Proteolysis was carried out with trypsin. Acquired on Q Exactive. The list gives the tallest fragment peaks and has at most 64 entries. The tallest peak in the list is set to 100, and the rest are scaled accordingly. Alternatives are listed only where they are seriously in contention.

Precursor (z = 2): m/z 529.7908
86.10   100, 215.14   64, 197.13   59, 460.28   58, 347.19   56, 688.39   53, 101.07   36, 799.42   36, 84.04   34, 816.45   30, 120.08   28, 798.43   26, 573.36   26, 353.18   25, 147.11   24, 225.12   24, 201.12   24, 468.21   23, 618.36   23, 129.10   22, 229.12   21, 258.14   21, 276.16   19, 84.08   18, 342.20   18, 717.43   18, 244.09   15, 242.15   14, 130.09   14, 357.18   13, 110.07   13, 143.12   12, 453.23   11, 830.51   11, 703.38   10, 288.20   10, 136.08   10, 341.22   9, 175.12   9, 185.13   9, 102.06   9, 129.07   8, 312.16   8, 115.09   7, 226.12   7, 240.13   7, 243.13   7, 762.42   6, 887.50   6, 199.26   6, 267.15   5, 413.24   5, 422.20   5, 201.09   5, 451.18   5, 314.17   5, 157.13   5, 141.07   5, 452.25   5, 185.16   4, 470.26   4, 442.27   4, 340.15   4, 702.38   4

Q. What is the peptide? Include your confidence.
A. {"ELQDILAEK": 0.99}

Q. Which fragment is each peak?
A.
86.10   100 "immonium L/I", 215.14   64 "a2", 197.13   59 "unassigned", 460.28   58 "y4", 347.19   56 "y3", 688.39   53 "y6", 101.07   36 "immonium Q", 799.42   36 "y7-NH3", 84.04   34 "immonium E-H2O", 816.45   30 "y7", 120.08   28 "unassigned", 798.43   26 "y7-H2O", 573.36   26 "y5", 353.18   25 "b3-H2O", 147.11   24 "y1", 225.12   24 "b2-H2O", 201.12   24 "unassigned", 468.21   23 "b4-H2O", 618.36   23 "unassigned", 129.10   22 "y1-H2O", 229.12   21 "unassigned", 258.14   21 "y2-H2O", 276.16   19 "y2", 84.08   18 "immonium K-NH3", 342.20   18 "unassigned", 717.43   18 "unassigned", 244.09   15 "QD internal", 242.15   14 "LQ internal", 130.09   14 "y1-NH3", 357.18   13 "LQD internal", 110.07   13 "unassigned", 143.12   12 "unassigned", 453.23   11 "unassigned", 830.51   11 "unassigned", 703.38   10 "unassigned", 288.20   10 "unassigned", 136.08   10 "unassigned", 341.22   9 "unassigned", 175.12   9 "unassigned", 185.13   9 "LA internal", 102.06   9 "a1", 129.07   8 "unassigned", 312.16   8 "unassigned", 115.09   7 "unassigned", 226.12   7 "unassigned", 240.13   7 "unassigned", 243.13   7 "b2", 762.42   6 "unassigned", 887.50   6 "unassigned", 199.26   6 "unassigned", 267.15   5 "unassigned", 413.24   5 "DILA internal", 422.20   5 "unassigned", 201.09   5 "AE internal", 451.18   5 "unassigned", 314.17   5 "LAE internal", 157.13   5 "LA-CO internal", 141.07   5 "unassigned", 452.25   5 "unassigned", 185.16   4 "unassigned", 470.26   4 "LQDI internal", 442.27   4 "y4-H2O", 340.15   4 "unassigned", 702.38   4 "unassigned"
Further peaks fit a co-eluting peptide: DILVTTIQR (2+), giving y1 at 175.12; b2 at 229.12; b3 at 342.20; y5 at 618.36; y6 at 717.43; y7 at 830.51